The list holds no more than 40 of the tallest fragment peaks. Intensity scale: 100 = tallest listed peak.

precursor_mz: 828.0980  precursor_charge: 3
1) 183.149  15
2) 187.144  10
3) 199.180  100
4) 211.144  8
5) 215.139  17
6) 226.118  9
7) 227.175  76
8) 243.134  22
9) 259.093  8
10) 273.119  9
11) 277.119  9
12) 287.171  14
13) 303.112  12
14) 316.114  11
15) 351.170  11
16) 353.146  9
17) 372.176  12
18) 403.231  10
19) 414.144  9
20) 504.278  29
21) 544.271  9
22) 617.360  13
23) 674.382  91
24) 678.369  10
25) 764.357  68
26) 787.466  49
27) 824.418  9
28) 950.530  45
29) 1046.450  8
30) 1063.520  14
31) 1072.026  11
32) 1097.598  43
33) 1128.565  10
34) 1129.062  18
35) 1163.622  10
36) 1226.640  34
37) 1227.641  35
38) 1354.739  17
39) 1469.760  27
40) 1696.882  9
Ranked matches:
* LLIEEGMNIDKEFYLGITLDR	almost certain
Modified residues: none
Precursor error: -4.2 ppm
Matched intensity: 78%
Cleavages seen: 13 of 20
Precursor neutral mass: 2481.272 Da
Residues whose order the peaks leave open: E4-M7, N8-I9, L19-R21
Annotated peaks: 199.18 is a2+ | 674.38 is y6+ | 227.18 is b2+ | 787.47 is y7+ | 950.53 is y8+ | 1097.60 is y9+ | 1227.64 is y10+ isotope | 1226.64 is y10+ | 504.28 is y4+ | 1469.76 is y12+ | 243.13 is int(IE) | 215.14 is int(IT) | 1354.74 is y11+ | 1063.52 is y18-NH3++ | 617.36 is y5+ | 372.18 is int(IEE) | 303.11 is int(GMN) | 316.11 is int(EEG) | 1072.03 is y18++ | 403.23 is y3+ | 1128.57 is b10+ | 187.14 is int(IT-CO) | 277.12 is int(EF) | 1696.88 is y14+ | 273.12 is y2-NH3+ | 259.09 is int(EE)

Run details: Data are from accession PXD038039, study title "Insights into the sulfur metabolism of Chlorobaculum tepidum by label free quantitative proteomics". Organism of origin: Chlorobaculum tepidum TLS. Sample conditions: material: whole cell lysate; time: 40 hours post incubation. The proteins underwent trypsin digestion. The technique used to fragment the peptides was HCD.